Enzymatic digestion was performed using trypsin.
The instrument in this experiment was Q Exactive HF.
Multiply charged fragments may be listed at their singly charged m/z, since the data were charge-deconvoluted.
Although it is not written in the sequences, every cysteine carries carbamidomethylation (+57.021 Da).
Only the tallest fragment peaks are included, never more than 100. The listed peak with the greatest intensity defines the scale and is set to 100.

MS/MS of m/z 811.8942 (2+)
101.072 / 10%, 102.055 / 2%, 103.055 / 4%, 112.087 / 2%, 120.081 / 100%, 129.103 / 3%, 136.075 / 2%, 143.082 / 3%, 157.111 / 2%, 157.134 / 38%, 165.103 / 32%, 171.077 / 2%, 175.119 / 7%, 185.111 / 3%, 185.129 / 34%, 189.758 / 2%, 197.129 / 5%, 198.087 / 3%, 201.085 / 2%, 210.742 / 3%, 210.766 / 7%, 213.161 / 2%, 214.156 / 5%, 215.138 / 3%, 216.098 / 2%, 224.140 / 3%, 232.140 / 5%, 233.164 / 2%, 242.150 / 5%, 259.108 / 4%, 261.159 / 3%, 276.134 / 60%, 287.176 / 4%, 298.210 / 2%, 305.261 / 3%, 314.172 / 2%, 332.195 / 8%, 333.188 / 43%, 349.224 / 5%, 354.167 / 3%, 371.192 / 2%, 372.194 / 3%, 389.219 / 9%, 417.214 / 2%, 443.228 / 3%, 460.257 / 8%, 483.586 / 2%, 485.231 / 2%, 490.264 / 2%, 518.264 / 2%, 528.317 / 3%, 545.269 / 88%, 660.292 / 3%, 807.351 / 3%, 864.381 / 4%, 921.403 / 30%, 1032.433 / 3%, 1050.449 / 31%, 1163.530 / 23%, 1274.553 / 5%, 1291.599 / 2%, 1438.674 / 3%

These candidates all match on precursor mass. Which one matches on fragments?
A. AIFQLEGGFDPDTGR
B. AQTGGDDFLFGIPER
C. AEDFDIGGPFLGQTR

Answer: A
b and y ions matched in the spectrum: 15 for A, 1 for B and 2 for C.

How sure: 0.99
Assigned peaks: imm Q = 101.072, imm E = 102.055, imm R-NH3 = 112.087, imm F = 120.081, a2 = 157.134, y1 = 175.119, b2 = 185.129, int. QL-CO = 214.156, y2 = 232.140, int. IF-CO = 233.164, int. QL = 242.150, int. IF = 261.159, int. FQ = 276.134, b3 = 332.195, y3 = 333.188, int. QLE = 371.192, int. IFQ = 389.219, b4-NH3 = 443.228, b4 = 460.257, int. FQLE = 518.264, y5 = 545.269, y6 = 660.292, y7 = 807.351, y8 = 864.381, y9 = 921.403, y10-H2O = 1032.433, y10 = 1050.449, y11 = 1163.530, y12-NH3 = 1274.553, y12 = 1291.599, y13 = 1438.674